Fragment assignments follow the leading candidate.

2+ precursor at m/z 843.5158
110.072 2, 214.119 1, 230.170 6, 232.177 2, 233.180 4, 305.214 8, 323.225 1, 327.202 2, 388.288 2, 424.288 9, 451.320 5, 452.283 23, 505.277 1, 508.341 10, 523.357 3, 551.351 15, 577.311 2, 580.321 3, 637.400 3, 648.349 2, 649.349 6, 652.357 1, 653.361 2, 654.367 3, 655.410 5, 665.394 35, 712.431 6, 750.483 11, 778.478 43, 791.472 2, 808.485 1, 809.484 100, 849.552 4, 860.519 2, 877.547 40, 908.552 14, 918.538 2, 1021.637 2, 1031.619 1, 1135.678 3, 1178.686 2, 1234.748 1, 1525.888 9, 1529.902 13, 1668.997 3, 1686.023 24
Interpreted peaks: 451.320 [y1 +K[+304.2071]]; 508.341 [y2 +G]; 655.410 [y3 +F]; 712.431 [y4 +G]; 809.484 [y5 +P]; 908.552 [y6 +V]; 1021.637 [y7 +I]; 1135.678 [y8 +N]; 1234.748 [y9 +V]; 452.283 [b1 +[+304.2071]-F]; 551.351 [b2 +V]; 665.394 [b3 +N]; 778.478 [b4 +I]; 877.547 [b5 +V]; 1031.619 [b7 +PG]; 1178.686 [b8 +F]; 860.519 [b5-NH3]; 424.288 [a1]; 523.357 [a2]; 637.400 [a3]; 750.483 [a4]; 849.552 [a5]; 1686.023 [prec]; 214.119 [internal-VN]; 327.202 [internal-VNI]; 305.214 [cleaved tag]
Assignment: [+304.2071]-FVNIVPGFGK[+304.2071]
Match confidence: 99%
Modified residues: a TMTpro tag on the N-terminus and a TMTpro tag on K10
Molecular formula: C69[13C]14H130N14[15N]4O18
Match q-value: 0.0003
Protein match: Ubiquitin-like protein fubi and ribosomal protein S30 (FAU, A0A9F2WEM4)
Organism: Python bivittatus
Order not shown by the fragments: none

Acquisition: The sample is from Python bivittatus. The study asks how post-prandial cardiac hypertrophy in Burmese pythons regresses during fasting after a meal. Python ventricular tissue from several feeding timepoints (2 pythons per timepoint, 2 preparations per ventricle) was profiled by TMT-based proteomics alongside transcriptomics, and FoxO1 function was tested in cultured cardiomyocytes treated with post-fed python plasma. The sample: material: heart ventricle tissue; mixed: pooled feeding timepoints (TMT multiplex). Protease: trypsin. Acquired on Q Exactive HF-X. Charge deconvolution was applied to those fragments whose charge was readable.